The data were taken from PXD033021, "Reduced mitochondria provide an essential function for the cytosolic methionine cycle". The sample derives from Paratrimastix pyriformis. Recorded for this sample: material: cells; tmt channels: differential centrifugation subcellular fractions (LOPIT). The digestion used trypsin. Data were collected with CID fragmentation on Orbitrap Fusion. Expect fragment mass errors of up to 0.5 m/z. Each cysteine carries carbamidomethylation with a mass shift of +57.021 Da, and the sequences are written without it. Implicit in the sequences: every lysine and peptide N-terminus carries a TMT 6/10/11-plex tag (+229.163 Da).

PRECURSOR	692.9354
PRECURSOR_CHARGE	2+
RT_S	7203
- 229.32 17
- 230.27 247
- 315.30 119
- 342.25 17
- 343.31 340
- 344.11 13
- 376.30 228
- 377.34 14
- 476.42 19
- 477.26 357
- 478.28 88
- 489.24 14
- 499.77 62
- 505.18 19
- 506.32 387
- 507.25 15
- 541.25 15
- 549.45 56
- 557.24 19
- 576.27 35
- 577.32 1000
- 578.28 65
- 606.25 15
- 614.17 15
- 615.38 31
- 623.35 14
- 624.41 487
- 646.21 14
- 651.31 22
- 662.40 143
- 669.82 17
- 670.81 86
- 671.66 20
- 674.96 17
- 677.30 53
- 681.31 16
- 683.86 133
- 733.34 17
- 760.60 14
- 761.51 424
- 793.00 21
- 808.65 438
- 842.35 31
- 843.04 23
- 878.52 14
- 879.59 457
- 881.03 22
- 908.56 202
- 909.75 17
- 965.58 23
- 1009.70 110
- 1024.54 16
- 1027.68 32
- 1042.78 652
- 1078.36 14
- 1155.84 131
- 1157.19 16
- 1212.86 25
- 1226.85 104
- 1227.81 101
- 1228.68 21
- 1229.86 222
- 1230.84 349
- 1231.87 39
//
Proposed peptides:
1. LYAIAFTK (confident)
PTMs: only the fixed ones | Mass error: +2.2 ppm | Backbone bonds with an ion: 6 of 7 | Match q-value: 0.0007 | Protein match: Small ribosomal subunit protein eS1 (PAPYR_7899, A0ABQ9YMN6) | Residues: 138-145 | Neutral mass: 1383.856 Da | Stretches of unproven order: I4-A5
Assignments:
m/z 315.30: a(1)+
m/z 343.31: b(1)+
m/z 376.30: y(1)+
m/z 377.34: y(1)+ iso1
m/z 477.26: y(2)+
m/z 506.32: b(2)+
m/z 507.25: b(2)+ iso1
m/z 549.45: a(3)+
m/z 577.32: b(3)+
m/z 578.28: b(3)+ iso1
m/z 624.41: y(3)+
m/z 662.40: a(4)+
m/z 677.30: y(4)-H2O+
m/z 683.86: p-H2O++
m/z 761.51: b(5)+
m/z 808.65: y(5)+
m/z 879.59: y(6)+
m/z 908.56: b(6)+
m/z 909.75: b(6)+ iso1
m/z 1009.70: b(7)+
m/z 1042.78: y(7)+